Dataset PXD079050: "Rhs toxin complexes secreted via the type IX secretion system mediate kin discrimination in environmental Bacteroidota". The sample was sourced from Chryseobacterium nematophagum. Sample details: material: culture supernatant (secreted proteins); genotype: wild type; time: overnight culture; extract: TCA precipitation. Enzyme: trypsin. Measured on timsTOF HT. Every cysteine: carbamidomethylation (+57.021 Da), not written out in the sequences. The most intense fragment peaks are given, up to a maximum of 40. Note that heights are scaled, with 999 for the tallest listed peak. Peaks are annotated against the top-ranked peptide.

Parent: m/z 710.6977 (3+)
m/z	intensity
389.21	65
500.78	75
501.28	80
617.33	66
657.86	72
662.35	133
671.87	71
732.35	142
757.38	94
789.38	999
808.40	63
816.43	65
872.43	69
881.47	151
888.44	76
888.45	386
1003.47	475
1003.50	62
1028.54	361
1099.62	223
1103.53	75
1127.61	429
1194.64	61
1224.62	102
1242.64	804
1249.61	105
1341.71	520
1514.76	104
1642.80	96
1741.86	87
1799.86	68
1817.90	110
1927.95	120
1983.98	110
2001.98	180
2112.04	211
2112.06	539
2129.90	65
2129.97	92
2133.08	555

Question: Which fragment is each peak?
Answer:
389.21	y4
617.33	y6
732.35	y7
789.38	y8
888.44	y9
1003.47	y10
1249.61	y12
1817.90	y17
2001.98	y19
881.47	b8
1028.54	b9
1127.61	b10
1242.64	b11
1341.71	b12
757.38	b14^2
1642.80	b15
1741.86	b16
1983.98	b19
1224.62	b11-H2O
662.35	b12-H2O^2
1099.62	a10

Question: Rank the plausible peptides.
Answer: KPSPDKEVFVN(deam)VGDEVANGK
Confidence: very high, 99%

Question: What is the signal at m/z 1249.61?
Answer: The signal at m/z 1249.61 is annotated y12: the last 12 residues (FVNVGDEVANGK), charge 1+.

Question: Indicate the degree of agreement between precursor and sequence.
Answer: Computed m/z 710.6953, giving +3.4 ppm error.

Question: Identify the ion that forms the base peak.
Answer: At m/z 789.38: y8, corresponding to the last 8 residues (GDEVANGK), charge 1+.